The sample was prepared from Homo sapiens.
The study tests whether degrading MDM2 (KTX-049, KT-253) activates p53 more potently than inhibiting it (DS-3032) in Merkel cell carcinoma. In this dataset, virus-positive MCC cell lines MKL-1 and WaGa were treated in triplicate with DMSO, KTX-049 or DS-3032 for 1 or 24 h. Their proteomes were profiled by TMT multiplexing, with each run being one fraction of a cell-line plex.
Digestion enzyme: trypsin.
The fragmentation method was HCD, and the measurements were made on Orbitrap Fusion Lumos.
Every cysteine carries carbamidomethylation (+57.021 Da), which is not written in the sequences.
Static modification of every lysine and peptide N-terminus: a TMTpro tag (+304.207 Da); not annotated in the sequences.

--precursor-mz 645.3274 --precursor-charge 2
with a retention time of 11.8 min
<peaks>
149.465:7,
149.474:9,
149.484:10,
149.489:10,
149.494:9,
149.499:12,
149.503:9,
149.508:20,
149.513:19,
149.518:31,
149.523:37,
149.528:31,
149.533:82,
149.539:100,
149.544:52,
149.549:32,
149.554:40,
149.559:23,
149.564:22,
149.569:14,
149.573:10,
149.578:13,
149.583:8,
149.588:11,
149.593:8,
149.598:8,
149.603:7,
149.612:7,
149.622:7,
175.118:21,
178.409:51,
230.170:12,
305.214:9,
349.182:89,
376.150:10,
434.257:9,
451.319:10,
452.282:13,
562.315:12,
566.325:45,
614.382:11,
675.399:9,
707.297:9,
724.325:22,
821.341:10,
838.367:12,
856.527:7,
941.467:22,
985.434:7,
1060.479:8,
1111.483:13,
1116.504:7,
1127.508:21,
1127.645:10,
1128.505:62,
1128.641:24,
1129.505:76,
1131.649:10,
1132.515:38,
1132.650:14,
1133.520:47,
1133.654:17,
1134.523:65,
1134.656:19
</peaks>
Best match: FNPYDSSR
Certainty: firm
Calculated monoisotopic mass: 1288.6373 Da
Mass error: +2.3 ppm
Backbone bonds with an ion: 4 of 7
Protein: Msx2-interacting protein (SPEN, Q96T58)
Order taken from the database: P3-D5
Peak labels:
349.182: y3
566.325: b2
724.325: y6
941.467: b5
175.118: y1
452.282: b1
838.367: y7
821.341: y7-NH3
707.297: y6-NH3
305.214: tag ion